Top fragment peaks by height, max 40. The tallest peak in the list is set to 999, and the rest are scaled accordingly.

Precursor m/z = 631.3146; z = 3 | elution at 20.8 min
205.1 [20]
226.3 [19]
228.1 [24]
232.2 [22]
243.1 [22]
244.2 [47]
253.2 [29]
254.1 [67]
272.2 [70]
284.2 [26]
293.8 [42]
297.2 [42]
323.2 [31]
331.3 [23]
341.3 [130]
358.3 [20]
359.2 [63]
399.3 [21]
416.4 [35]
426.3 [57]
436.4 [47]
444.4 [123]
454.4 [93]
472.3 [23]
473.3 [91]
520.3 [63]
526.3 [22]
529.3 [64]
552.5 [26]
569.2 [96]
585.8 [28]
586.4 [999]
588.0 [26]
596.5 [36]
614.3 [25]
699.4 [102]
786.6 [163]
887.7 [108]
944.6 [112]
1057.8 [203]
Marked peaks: 588.0 [y10++], 944.6 [b8+], 529.3 [b9++ +L], 253.2 [b2-NH3+], 399.3 [b3-H2O+], 520.3 [b9-H2O++], 569.2 [b10-NH3++ or b10-H2O++]
Ranking:
- RLM[Oxidation]DGEEPLPMLPSYK, 0.35
- RLMDGEEPLPM[Oxidation]LPSYK, 0.05
Measured neutral mass: 1890.922 Da

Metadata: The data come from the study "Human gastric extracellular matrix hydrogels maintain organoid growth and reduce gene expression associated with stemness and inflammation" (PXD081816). The sample was sourced from Homo sapiens. For digestion, trypsin was used. Measured on Orbitrap Eclipse. The fragment scans are low resolution (about ±0.5 m/z).